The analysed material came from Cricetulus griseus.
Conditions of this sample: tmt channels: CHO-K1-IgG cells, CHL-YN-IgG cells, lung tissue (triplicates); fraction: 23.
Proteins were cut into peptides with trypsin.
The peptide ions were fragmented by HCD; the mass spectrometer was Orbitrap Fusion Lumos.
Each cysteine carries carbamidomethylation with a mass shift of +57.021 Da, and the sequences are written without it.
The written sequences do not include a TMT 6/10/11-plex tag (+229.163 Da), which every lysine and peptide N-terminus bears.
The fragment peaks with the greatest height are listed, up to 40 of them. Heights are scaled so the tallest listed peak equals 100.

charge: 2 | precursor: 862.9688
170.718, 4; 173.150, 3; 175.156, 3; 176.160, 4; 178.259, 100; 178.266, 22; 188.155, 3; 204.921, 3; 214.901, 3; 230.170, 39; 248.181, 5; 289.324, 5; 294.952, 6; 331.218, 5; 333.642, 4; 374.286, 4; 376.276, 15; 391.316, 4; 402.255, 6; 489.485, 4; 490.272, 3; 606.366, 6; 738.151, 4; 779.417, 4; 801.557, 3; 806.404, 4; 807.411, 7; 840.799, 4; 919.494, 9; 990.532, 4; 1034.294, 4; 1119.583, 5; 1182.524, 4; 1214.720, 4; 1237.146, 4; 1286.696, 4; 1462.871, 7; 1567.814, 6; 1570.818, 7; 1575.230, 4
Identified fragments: 230.170 cleaved tag, 376.276 y1, 919.494 b7, 606.366 y3, 402.255 b2, 1119.583 b9, 331.218 b1, 990.532 b8, 806.404 b6
Proposed peptides:
  TATSSEIAETEK (99%)
Formula: C67[13C]8H127N15[15N]2O28 | Mass error: -0.9 ppm | Cleavages seen: 7 of 11 | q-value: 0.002 | Order taken from the database: T3-E6, T10-E11